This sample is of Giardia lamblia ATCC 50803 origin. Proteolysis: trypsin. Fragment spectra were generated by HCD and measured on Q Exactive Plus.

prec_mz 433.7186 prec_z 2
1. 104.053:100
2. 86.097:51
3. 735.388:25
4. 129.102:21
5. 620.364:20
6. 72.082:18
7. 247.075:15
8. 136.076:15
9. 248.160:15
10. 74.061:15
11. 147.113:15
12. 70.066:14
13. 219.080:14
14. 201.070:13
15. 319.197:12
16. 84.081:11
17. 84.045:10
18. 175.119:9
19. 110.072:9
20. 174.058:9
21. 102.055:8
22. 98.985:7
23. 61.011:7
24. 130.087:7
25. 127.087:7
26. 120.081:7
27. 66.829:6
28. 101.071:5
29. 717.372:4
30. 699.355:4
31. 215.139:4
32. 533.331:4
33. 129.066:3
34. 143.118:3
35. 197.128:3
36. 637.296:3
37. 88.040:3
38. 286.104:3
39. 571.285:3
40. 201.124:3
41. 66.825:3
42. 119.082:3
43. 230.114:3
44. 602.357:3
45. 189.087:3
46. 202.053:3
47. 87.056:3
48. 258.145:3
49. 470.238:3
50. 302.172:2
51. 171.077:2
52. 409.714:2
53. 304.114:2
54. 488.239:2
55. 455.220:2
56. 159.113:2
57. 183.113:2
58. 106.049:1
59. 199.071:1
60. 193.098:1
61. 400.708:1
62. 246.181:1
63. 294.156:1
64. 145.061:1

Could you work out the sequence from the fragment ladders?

Charge 2+ and m/z 433.7186 put the neutral mass of the precursor at 865.423 Da.

y ions: C-terminus first, starting mass water plus a proton (19.018):
y1 147.113: +128.095 = K
y2 248.160: +101.047 = T
y3 319.197: +71.037 = A
y5 533.331: +214.134 = a gap (could be L/I + T, in either order)
y6 620.364: +87.033 = S
y7 735.388: +115.024 = D
Delta (MH+ - last y): 131.04 = M

What the steps support is MDS[214.134]ATK; they leave the rest open.

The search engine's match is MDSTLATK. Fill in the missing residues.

Gap 214.134 -> TL (214.132)
Calculated mass 865.422 Da; observed 865.423 Da.

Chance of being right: 99%
Annotated peaks:
- immonium T, 74.061
- immonium K-NH3, 84.081
- immonium L/I, 86.097
- immonium D, 88.040
- immonium M, 104.053
- y_1-H2O, 129.102
- y_1-NH3, 130.087
- y_1, 147.113
- int(ST-H2O), 171.077
- int(ST), 189.087
- int(TL-H2O), 197.128
- int(TL), 215.139
- a_2, 219.080
- b_2, 247.075
- y_2, 248.160
- int(DST-H2O), 286.104
- y_3-NH3, 302.172
- int(DST), 304.114
- y_3, 319.197
- y_5, 533.331
- y_6-H2O, 602.357
- y_6, 620.364
- y_7-H2O, 717.372
- y_7, 735.388